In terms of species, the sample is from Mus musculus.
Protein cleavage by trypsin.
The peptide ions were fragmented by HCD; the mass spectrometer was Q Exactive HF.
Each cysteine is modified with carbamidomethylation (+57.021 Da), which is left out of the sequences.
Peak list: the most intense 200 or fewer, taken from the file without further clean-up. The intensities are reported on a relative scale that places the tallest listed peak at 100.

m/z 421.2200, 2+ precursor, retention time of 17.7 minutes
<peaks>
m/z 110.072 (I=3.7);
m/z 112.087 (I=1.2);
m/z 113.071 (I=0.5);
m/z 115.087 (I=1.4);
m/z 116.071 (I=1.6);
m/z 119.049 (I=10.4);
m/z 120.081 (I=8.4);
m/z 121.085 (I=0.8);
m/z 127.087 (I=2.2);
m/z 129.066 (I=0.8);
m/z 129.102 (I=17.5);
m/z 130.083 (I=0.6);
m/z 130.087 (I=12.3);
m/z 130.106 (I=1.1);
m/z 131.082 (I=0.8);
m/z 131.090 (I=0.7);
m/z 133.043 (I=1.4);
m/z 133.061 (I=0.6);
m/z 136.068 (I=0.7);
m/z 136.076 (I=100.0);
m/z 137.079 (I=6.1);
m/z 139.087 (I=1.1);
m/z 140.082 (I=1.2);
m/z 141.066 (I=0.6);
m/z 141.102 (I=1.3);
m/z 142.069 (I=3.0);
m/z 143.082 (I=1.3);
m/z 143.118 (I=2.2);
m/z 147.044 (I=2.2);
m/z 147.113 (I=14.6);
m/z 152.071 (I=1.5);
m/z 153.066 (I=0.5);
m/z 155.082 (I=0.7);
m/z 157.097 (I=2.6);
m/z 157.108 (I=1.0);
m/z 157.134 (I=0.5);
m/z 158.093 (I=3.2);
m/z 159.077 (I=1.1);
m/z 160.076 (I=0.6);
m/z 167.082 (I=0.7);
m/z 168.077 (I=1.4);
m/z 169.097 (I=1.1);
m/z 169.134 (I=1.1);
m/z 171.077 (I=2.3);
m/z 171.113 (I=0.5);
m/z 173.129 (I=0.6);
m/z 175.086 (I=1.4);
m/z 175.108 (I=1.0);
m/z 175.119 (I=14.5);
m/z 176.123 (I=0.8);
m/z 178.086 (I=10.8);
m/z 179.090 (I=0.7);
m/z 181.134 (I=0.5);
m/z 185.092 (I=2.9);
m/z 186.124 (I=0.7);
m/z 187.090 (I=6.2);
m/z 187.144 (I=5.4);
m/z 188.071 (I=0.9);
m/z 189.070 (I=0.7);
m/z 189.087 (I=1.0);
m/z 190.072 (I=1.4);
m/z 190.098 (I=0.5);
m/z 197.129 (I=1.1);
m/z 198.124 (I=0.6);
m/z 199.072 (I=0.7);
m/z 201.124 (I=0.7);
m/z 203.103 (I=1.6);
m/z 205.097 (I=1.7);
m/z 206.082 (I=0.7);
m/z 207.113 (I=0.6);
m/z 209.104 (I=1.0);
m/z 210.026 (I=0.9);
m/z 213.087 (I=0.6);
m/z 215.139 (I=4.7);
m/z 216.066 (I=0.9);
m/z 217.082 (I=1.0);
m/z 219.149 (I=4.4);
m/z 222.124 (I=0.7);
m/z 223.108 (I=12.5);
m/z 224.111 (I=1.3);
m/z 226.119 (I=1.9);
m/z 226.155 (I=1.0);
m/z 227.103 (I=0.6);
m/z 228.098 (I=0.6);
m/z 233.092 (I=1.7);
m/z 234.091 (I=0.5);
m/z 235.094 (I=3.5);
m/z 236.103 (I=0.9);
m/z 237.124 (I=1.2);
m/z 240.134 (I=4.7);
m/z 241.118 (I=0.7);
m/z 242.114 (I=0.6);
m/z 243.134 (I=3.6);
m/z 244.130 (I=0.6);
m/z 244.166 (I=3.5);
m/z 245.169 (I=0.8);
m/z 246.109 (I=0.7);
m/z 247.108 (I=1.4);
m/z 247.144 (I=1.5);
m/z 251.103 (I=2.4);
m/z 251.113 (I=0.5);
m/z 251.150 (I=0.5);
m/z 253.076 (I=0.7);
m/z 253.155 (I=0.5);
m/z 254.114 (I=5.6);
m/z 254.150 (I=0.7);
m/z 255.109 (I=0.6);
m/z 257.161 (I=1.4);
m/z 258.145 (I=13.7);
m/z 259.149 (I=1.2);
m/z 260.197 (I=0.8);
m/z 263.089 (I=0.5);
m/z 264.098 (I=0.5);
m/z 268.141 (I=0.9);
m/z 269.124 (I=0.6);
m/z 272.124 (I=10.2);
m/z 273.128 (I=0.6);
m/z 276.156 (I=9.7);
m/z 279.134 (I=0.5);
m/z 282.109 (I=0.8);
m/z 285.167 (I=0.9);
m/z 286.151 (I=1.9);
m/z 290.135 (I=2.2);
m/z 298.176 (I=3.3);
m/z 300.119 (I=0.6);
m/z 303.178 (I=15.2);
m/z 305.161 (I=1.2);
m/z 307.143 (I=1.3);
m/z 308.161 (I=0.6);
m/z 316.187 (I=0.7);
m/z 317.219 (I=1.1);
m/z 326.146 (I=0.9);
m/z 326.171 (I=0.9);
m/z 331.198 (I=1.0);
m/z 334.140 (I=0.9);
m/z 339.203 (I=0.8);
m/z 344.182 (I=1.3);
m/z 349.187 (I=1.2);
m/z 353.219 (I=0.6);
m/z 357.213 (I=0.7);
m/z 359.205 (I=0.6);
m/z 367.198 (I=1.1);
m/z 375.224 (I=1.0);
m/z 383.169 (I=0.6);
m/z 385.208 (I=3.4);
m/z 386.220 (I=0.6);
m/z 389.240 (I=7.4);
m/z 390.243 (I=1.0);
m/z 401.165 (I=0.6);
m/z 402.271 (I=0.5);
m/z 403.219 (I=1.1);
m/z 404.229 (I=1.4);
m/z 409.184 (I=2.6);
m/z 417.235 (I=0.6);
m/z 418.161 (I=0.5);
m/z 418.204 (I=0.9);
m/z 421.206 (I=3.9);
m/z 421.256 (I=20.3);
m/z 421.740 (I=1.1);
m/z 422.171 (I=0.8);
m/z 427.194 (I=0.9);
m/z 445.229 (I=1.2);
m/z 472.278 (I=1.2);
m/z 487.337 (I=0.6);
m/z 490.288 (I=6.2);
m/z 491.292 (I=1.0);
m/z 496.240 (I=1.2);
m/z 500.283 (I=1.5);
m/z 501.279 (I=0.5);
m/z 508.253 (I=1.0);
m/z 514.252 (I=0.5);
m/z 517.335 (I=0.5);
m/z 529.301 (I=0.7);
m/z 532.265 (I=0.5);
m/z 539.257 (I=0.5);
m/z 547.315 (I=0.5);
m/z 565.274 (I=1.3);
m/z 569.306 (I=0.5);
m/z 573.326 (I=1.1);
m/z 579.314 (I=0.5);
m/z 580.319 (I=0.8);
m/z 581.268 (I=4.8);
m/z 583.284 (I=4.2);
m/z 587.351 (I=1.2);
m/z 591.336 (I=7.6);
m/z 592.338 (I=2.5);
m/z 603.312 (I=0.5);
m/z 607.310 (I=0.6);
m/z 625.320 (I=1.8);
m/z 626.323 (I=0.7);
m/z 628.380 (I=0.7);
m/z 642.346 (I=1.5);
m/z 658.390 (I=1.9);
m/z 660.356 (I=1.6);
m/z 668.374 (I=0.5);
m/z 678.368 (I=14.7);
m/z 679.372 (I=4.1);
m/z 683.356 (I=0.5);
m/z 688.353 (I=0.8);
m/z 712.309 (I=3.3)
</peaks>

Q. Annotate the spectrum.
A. y1 +K (147.113); y2 +E (276.156); y3 +L (389.240); y4 +T (490.288); y5 +T (591.336); y6 +S (678.368); b2 +YS (251.103); y1-H2O (129.102); y1-NH3 (130.087); y2-H2O (258.145); y4-H2O (472.278); y5-H2O (573.326); y6-H2O (660.356); b2-H2O (233.092); b3-H2O (334.140); a2 (223.108); ST-H2O internal (171.077); TT-CO internal (175.108); TT-H2O internal (185.092); TL-CO internal (187.144); ST internal (189.087); TL-H2O internal (197.129); TT internal (203.103); TL internal (215.139); LE internal (243.134); STT-H2O internal (272.124); STT internal (290.135); TTL-H2O internal (298.176); TTL internal (316.187); TLE-H2O internal (326.171); TLE internal (344.182); STTL internal (403.219); TTLE internal (445.229); imm(Y) (136.076); y1-H2O iso1 (130.106); y1-NH3 iso1 (131.090); imm(Y) iso1 (137.079); a2 iso1 (224.111); y2-H2O iso1 (259.149); STT-H2O internal iso1 (273.128); y3 iso1 (390.243); y4 iso1 (491.292); y5 iso1 (592.338); y6 iso1 (679.372)

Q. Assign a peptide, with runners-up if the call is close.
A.
#1 YSTTLEK (firm)

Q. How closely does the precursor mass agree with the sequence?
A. Error +3.0 ppm vs. calculated m/z 421.2187.

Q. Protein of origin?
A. Spliceosome associated factor 3, U4/U6 recycling protein (Sart3, Q9JLI8), residues 794 to 800.

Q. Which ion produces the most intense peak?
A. m/z 136.076 is identified as imm(Y), representing the immonium ion of tyrosine.